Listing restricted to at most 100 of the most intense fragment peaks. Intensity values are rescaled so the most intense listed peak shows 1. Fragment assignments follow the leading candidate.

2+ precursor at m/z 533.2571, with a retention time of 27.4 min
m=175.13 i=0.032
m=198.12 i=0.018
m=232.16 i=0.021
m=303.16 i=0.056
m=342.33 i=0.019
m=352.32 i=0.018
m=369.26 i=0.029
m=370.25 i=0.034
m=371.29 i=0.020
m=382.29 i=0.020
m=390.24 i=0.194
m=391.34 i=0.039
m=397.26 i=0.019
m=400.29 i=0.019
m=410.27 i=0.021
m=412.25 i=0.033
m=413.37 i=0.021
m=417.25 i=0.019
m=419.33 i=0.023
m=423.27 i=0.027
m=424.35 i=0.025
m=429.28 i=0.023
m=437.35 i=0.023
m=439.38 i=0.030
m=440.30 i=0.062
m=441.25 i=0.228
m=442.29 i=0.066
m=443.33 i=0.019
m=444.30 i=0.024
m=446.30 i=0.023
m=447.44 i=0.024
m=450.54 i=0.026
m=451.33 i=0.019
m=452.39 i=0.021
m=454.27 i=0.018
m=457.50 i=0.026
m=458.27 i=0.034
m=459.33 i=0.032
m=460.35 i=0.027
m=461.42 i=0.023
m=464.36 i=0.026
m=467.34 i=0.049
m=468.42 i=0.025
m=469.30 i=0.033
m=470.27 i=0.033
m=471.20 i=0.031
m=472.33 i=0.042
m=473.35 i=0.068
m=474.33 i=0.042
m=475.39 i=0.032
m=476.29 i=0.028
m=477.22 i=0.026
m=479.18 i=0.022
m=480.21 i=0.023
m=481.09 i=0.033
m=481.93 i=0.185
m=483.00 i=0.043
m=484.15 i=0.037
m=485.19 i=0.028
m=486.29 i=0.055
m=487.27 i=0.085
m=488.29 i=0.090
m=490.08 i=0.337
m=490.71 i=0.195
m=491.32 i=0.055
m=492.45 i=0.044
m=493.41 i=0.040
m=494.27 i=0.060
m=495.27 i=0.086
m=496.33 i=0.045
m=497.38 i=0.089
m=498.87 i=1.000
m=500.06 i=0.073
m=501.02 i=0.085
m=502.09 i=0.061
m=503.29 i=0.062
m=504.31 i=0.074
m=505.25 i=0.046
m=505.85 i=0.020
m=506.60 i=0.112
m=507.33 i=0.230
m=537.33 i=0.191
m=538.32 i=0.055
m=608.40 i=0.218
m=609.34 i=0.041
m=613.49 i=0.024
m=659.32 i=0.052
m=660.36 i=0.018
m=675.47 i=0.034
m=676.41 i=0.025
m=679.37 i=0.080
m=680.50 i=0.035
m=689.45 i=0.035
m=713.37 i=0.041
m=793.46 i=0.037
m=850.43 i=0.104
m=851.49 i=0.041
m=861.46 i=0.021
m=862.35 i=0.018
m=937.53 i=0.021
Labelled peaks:
441.25: b5-NH3
608.40: y6
390.24: y4
537.33: y5
850.43: y9
679.37: y7
442.29: b5-NH3 13C
440.30: b5-H2O
303.16: y3
538.32: y5 13C
659.32: b7-NH3
609.34: y6 13C
851.49: y9 13C
391.34: y4 13C
793.46: y8
680.50: y7 13C
370.25: b4-NH3
458.27: b5
175.13: y1
369.26: b4-H2O
937.53: y10
232.16: y2
660.36: b7-NH3 13C
198.12: b2-H2O
Best hit: QSGNAAFSAGR 99%
Mods: none; Monoisotopic mass: 1064.4999 Da; Mass error: -0.3 ppm; Matched intensity: 27%; Backbone bonds with an ion: 10 of 10; Order not shown by the fragments: none

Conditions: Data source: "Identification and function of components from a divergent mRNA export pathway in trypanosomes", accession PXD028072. The sample analysed here came from Trypanosoma cruzi Dm28c. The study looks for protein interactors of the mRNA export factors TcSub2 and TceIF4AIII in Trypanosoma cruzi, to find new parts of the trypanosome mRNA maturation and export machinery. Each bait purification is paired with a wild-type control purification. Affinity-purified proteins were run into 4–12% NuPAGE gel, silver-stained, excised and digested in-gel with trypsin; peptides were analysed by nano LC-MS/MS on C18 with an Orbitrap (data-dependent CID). Recorded for this sample: strain: Dm28c; genotype: wild type. Enzyme used for proteolysis: trypsin. The measurements were made on LTQ Orbitrap XL ETD. Fragments were measured at unit resolution, so match them within 0.5 m/z.